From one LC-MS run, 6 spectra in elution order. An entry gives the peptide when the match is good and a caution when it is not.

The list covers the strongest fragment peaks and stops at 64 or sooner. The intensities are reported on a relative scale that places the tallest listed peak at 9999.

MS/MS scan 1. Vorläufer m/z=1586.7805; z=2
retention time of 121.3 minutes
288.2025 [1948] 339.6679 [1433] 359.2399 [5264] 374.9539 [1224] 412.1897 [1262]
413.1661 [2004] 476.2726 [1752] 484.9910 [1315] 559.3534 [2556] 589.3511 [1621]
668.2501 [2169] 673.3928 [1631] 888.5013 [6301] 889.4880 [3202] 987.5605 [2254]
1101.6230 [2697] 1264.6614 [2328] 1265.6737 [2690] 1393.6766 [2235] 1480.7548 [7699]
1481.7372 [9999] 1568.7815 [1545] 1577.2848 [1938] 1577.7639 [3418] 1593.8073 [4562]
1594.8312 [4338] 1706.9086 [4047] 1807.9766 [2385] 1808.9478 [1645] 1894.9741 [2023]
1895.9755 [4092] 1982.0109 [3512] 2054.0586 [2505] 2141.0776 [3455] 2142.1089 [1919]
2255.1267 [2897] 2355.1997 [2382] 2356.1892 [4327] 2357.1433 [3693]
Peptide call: QTAEESGITN[+0.9840]SASSTLLSEYNVTNNSIALR picked at isotope +1
Certainty: medium, 65%
Lower-ranked matches: QTAEESGITNSASSTLLSEYNVTNNSIALR picked at isotope +2 - very low, 25%
Identified fragments under the best match:
288.2025 [1948][y2] 339.6679 [1433][?] 359.2399 [5264][y3] 374.9539 [1224][?] 412.1897 [1262][b4-H2O]
413.1661 [2004][b4-NH3] 476.2726 [1752][?] 484.9910 [1315][?] 559.3534 [2556][y5] 589.3511 [1621][?]
668.2501 [2169][?] 673.3928 [1631][y6] 888.5013 [6301][y8] 889.4880 [3202][?] 987.5605 [2254][y9]
1101.6230 [2697][y10] 1264.6614 [2328][y11] 1265.6737 [2690][y11 M+1] 1393.6766 [2235][?] 1480.7548 [7699][y13]
1481.7372 [9999][?] 1568.7815 [1545][?] 1577.2848 [1938][prec-H2O++] 1577.7639 [3418][prec-NH3++] 1593.8073 [4562][y14]
1594.8312 [4338][?] 1706.9086 [4047][y15] 1807.9766 [2385][y16] 1808.9478 [1645][?] 1894.9741 [2023][y17]
1895.9755 [4092][y17 M+1] 1982.0109 [3512][y18] 2054.0586 [2505][?] 2141.0776 [3455][?] 2142.1089 [1919][?]
2255.1267 [2897][y21] 2355.1997 [2382][?] 2356.1892 [4327][y22] 2357.1433 [3693][?]

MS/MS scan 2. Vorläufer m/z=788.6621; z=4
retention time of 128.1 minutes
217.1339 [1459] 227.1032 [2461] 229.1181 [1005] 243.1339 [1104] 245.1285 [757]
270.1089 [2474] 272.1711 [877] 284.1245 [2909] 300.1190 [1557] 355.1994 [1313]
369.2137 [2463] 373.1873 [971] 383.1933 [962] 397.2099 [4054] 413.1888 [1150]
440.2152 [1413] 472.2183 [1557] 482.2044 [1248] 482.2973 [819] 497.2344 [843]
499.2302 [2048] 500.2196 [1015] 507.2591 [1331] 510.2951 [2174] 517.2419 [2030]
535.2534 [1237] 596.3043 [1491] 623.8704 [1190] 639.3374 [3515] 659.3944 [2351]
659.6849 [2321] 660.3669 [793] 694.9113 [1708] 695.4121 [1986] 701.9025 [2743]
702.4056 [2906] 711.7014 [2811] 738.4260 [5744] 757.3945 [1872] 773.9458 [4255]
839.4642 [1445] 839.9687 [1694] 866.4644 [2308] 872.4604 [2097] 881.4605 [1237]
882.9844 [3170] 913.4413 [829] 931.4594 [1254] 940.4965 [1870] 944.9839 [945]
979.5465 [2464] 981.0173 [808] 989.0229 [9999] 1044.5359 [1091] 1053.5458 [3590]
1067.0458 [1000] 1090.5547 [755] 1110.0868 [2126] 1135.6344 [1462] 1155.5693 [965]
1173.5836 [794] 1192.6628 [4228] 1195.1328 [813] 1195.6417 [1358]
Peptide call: GFGSSVPEGLIEPN[+0.9840]SMASAASALHLLSPRPR picked at isotope +2
Certainty: fairly high, 90%
Lower-ranked matches: none close
Share of listed intensity explained: 61%
Identified fragments:
217.1339 [1459][?] 227.1032 [2461][int PE] 229.1181 [1005][?] 243.1339 [1104][int IE] 245.1285 [757][?]
270.1089 [2474][?] 272.1711 [877][y2] 284.1245 [2909][int PEG] 300.1190 [1557][int PN[+0.9840]S] 355.1994 [1313][?]
369.2137 [2463][?] 373.1873 [971][?] 383.1933 [962][int VPEG] 397.2099 [4054][int PEGL] 413.1888 [1150][?]
440.2152 [1413][?] 472.2183 [1557][?] 482.2044 [1248][?] 482.2973 [819][?] 497.2344 [843][?]
499.2302 [2048][?] 500.2196 [1015][?] 507.2591 [1331][a6] 510.2951 [2174][int PEGLI] 517.2419 [2030][b6-H2O]
535.2534 [1237][b6] 596.3043 [1491][?] 623.8704 [1190][y11++] 639.3374 [3515][int PEGLIE] 659.3944 [2351][y12++]
659.6849 [2321][y19+++] 660.3669 [793][?] 694.9113 [1708][y13++] 695.4121 [1986][y13++ M+1] 701.9025 [2743][?]
702.4056 [2906][?] 711.7014 [2811][?] 738.4260 [5744][y14++] 757.3945 [1872][?] 773.9458 [4255][y15++]
839.4642 [1445][y16++] 839.9687 [1694][y16++ M+1] 866.4644 [2308][?] 872.4604 [2097][y25+++] 881.4605 [1237][?]
882.9844 [3170][y17++] 913.4413 [829][b10-H2O] 931.4594 [1254][b10] 940.4965 [1870][y18++] 944.9839 [945][?]
979.5465 [2464][?] 981.0173 [808][?] 989.0229 [9999][y19++] 1044.5359 [1091][b11] 1053.5458 [3590][y20++]
1067.0458 [1000][?] 1090.5547 [755][?] 1110.0868 [2126][y21++] 1135.6344 [1462][?] 1155.5693 [965][b12-H2O]
1173.5836 [794][b12] 1192.6628 [4228][?] 1195.1328 [813][y23++] 1195.6417 [1358][y23++ M+1]

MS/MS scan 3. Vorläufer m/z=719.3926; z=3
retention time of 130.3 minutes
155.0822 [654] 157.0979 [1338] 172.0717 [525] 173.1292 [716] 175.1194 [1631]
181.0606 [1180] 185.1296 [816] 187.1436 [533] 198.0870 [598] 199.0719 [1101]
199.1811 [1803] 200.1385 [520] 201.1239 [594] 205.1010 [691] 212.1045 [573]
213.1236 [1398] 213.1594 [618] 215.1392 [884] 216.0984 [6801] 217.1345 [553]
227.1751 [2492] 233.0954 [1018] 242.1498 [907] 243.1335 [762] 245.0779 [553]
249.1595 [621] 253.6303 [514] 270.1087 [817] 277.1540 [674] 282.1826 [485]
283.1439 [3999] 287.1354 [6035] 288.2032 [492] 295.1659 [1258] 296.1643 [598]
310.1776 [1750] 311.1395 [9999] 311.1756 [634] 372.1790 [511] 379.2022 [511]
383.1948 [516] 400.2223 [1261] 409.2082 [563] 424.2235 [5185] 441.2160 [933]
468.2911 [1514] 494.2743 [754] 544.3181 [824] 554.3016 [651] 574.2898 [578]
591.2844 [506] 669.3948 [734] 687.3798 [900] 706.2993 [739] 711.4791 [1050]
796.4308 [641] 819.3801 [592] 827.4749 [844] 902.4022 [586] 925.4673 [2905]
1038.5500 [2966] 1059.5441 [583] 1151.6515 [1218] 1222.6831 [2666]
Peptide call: IVAEFRSQ[+0.9840]ALIEELLMYK picked at isotope +2
Certainty: low, 60%
Lower-ranked matches: IVAEFRSQALIEELLMYK picked at isotope +3 - very low, 25%
Identified fragments under the best match:
155.0822 [654][?] 157.0979 [1338][?] 172.0717 [525][?] 173.1292 [716][?] 175.1194 [1631][?]
181.0606 [1180][?] 185.1296 [816][?] 187.1436 [533][?] 198.0870 [598][?] 199.0719 [1101][?]
199.1811 [1803][?] 200.1385 [520][?] 201.1239 [594][?] 205.1010 [691][?] 212.1045 [573][?]
213.1236 [1398][?] 213.1594 [618][b2] 215.1392 [884][?] 216.0984 [6801][?] 217.1345 [553][?]
227.1751 [2492][?] 233.0954 [1018][?] 242.1498 [907][?] 243.1335 [762][?] 245.0779 [553][?]
249.1595 [621][?] 253.6303 [514][?] 270.1087 [817][?] 277.1540 [674][?] 282.1826 [485][?]
283.1439 [3999][?] 287.1354 [6035][?] 288.2032 [492][?] 295.1659 [1258][?] 296.1643 [598][?]
310.1776 [1750][y2] 311.1395 [9999][?] 311.1756 [634][?] 372.1790 [511][?] 379.2022 [511][?]
383.1948 [516][?] 400.2223 [1261][?] 409.2082 [563][?] 424.2235 [5185][?] 441.2160 [933][y3]
468.2911 [1514][?] 494.2743 [754][?] 544.3181 [824][?] 554.3016 [651][y4] 574.2898 [578][?]
591.2844 [506][?] 669.3948 [734][?] 687.3798 [900][?] 706.2993 [739][?] 711.4791 [1050][?]
796.4308 [641][y6] 819.3801 [592][?] 827.4749 [844][?] 902.4022 [586][?] 925.4673 [2905][y7]
1038.5500 [2966][y8] 1059.5441 [583][?] 1151.6515 [1218][y9] 1222.6831 [2666][y10]

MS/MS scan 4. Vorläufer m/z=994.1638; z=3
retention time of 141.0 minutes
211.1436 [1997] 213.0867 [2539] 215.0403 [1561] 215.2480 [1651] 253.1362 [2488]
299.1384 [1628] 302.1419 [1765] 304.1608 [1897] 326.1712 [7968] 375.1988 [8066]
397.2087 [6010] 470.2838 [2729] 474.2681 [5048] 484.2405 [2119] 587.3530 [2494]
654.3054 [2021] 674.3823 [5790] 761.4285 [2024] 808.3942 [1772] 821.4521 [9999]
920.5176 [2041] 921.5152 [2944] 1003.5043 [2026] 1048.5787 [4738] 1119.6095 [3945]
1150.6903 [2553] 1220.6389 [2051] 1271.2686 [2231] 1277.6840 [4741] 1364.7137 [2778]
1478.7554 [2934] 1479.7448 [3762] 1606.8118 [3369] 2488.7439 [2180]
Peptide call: DPLASTSSDALDSLQNSGTAQVFSLVAER picked at isotope +1
Certainty: high, 98%
Lower-ranked matches: none close
Share of listed intensity explained: 73%
Identified fragments:
211.1436 [1997][int PL] 213.0867 [2539][b2] 215.0403 [1561][?] 215.2480 [1651][?] 253.1362 [2488][?]
299.1384 [1628][?] 302.1419 [1765][?] 304.1608 [1897][y2] 326.1712 [7968][b3] 375.1988 [8066][y3]
397.2087 [6010][b4] 470.2838 [2729][?] 474.2681 [5048][y4] 484.2405 [2119][b5] 587.3530 [2494][y5]
654.3054 [2021][b7-H2O] 674.3823 [5790][y6] 761.4285 [2024][?] 808.3942 [1772][?] 821.4521 [9999][y7]
920.5176 [2041][y8] 921.5152 [2944][y8 M+1] 1003.5043 [2026][?] 1048.5787 [4738][y9] 1119.6095 [3945][y10]
1150.6903 [2553][?] 1220.6389 [2051][?] 1271.2686 [2231][?] 1277.6840 [4741][y12] 1364.7137 [2778][y13]
1478.7554 [2934][y14] 1479.7448 [3762][?] 1606.8118 [3369][y15] 2488.7439 [2180][?]

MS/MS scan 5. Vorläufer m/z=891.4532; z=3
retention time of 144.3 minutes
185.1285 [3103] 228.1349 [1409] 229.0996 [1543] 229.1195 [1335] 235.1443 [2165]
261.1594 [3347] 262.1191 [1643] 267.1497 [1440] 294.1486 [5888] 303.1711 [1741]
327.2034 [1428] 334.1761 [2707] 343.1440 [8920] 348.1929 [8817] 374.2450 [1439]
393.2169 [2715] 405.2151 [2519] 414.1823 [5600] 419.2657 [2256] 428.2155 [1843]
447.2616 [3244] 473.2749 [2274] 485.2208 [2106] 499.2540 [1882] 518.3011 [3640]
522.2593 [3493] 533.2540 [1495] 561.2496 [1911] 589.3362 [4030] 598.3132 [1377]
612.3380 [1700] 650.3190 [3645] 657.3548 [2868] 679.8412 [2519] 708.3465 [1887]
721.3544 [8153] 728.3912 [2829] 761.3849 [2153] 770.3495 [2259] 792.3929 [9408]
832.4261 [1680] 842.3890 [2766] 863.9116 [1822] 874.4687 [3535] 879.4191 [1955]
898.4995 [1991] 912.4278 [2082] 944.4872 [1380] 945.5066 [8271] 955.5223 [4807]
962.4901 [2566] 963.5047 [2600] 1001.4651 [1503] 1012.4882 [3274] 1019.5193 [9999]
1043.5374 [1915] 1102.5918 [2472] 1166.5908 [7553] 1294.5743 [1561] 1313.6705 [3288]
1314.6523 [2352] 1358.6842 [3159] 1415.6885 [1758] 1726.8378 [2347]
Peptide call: LAYVAAGDLAPMNAFFGGLAAQEVM[+15.9949]K picked at isotope +1
Certainty: high, 99%
Lower-ranked matches: none close
Share of listed intensity explained: 73%
Identified fragments:
185.1285 [3103][b2] 228.1349 [1409][int GGL] 229.0996 [1543][int PM] 229.1195 [1335][int DL] 235.1443 [2165][?]
261.1594 [3347][?] 262.1191 [1643][int FGG] 267.1497 [1440][?] 294.1486 [5888][y2] 303.1711 [1741][?]
327.2034 [1428][?] 334.1761 [2707][int AYV] 343.1440 [8920][int PMN] 348.1929 [8817][b3] 374.2450 [1439][?]
393.2169 [2715][y3] 405.2151 [2519][int AYVA] 414.1823 [5600][int APMN] 419.2657 [2256][a4] 428.2155 [1843][int AQEV]
447.2616 [3244][b4] 473.2749 [2274][?] 485.2208 [2106][?] 499.2540 [1882][?] 518.3011 [3640][b5]
522.2593 [3493][y4] 533.2540 [1495][?] 561.2496 [1911][int PMNAF] 589.3362 [4030][b6] 598.3132 [1377][?]
612.3380 [1700][?] 650.3190 [3645][y5] 657.3548 [2868][y6-CH4SO] 679.8412 [2519][?] 708.3465 [1887][?]
721.3544 [8153][y6] 728.3912 [2829][y7-CH4SO] 761.3849 [2153][b8] 770.3495 [2259][?] 792.3929 [9408][y7]
832.4261 [1680][?] 842.3890 [2766][?] 863.9116 [1822][y16++] 874.4687 [3535][b9] 879.4191 [1955][?]
898.4995 [1991][y9-CH4SO] 912.4278 [2082][?] 944.4872 [1380][y9-H2O] 945.5066 [8271][b10] 955.5223 [4807][y10-CH4SO]
962.4901 [2566][?] 963.5047 [2600][?] 1001.4651 [1503][?] 1012.4882 [3274][?] 1019.5193 [9999][y10]
1043.5374 [1915][?] 1102.5918 [2472][y11-CH4SO] 1166.5908 [7553][y11] 1294.5743 [1561][?] 1313.6705 [3288][y12]
1314.6523 [2352][?] 1358.6842 [3159][b14] 1415.6885 [1758][?] 1726.8378 [2347][y16]

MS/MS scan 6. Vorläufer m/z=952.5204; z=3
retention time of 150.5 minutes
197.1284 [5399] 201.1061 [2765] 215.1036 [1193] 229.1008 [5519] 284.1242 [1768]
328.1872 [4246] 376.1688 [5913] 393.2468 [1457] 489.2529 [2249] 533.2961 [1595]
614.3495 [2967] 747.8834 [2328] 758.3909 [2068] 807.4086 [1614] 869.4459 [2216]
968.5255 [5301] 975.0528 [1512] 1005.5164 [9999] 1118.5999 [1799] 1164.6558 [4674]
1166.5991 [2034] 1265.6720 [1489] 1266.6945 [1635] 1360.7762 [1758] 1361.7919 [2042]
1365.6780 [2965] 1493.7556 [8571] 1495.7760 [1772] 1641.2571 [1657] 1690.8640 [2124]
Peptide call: VPVPFSMPIPVPVPMFLPTTLESTEK picked at isotope +2
Certainty: fairly high, 90%
Lower-ranked matches: none close
Share of listed intensity explained: 65%
Identified fragments:
197.1284 [5399][b2] 201.1061 [2765][int MP-CO] 215.1036 [1193][?] 229.1008 [5519][int MP] 284.1242 [1768][?]
328.1872 [4246][?] 376.1688 [5913][int PMF] 393.2468 [1457][b4] 489.2529 [2249][int PMFL] 533.2961 [1595][?]
614.3495 [2967][?] 747.8834 [2328][?] 758.3909 [2068][b7] 807.4086 [1614][y7] 869.4459 [2216][?]
968.5255 [5301][b9] 975.0528 [1512][?] 1005.5164 [9999][y9] 1118.5999 [1799][y10] 1164.6558 [4674][b11]
1166.5991 [2034][?] 1265.6720 [1489][y11] 1266.6945 [1635][?] 1360.7762 [1758][b13] 1361.7919 [2042][?]
1365.6780 [2965][?] 1493.7556 [8571][y13] 1495.7760 [1772][?] 1641.2571 [1657][?] 1690.8640 [2124][?]

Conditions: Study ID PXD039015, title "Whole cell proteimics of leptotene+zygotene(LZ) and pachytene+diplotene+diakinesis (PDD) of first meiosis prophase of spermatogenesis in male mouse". Material from Mus musculus was analysed. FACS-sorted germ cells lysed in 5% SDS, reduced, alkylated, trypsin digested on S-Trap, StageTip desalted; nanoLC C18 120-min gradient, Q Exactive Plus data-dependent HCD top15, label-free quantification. Proteolytic enzyme: trypsin. Acquisition: HCD on Q Exactive Plus.